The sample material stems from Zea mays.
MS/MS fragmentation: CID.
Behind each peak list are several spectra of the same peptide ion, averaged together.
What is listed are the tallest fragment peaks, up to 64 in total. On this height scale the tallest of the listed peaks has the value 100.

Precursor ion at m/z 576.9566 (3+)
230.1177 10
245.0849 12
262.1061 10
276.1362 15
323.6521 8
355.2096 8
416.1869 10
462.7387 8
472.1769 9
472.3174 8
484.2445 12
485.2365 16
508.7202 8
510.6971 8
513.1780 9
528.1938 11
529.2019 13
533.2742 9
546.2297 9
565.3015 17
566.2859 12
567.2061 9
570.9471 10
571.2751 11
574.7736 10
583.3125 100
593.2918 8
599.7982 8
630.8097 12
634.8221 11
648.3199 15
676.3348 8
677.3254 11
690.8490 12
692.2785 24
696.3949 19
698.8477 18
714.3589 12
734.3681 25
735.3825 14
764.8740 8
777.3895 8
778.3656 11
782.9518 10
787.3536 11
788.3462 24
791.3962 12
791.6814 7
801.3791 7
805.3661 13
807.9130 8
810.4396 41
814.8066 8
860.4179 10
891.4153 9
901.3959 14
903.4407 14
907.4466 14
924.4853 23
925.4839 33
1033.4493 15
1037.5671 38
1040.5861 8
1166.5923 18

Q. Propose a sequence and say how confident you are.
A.
- FNATEELNNIVEHAK, 0.99

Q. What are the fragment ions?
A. b2-NH3 at 245.0849, y3 at 355.2096, b4-H2O at 416.1869, y8²⁺ at 462.7387, y4 at 484.2445, y5-H2O at 565.3015, y5-NH3 at 566.2859, parent-H2O³⁺ at 570.9471, parent-NH3³⁺ at 571.2751, y5 at 583.3125, y11²⁺ at 648.3199, b6 at 692.2785, y6 at 696.3949, y12²⁺ at 698.8477, y13²⁺ at 734.3681, b7-H2O at 787.3536, b7-NH3 at 788.3462, y14²⁺ at 791.3962, b7 at 805.3661, y7 at 810.4396, b8-H2O at 901.3959, y8-NH3 at 907.4466, y8 at 924.4853, b9 at 1033.4493, y9 at 1037.5671, y10 at 1166.5923

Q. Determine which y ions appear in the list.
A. y3, y4, y5, y6, y7, y8, y9, y10, y11, y12, y13 and y14.

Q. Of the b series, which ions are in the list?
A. b6, b7 and b9.

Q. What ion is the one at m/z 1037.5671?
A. The ion observed at m/z 1037.5671 is y9. It represents the last 9 residues (LNNIVEHAK), charge 1+.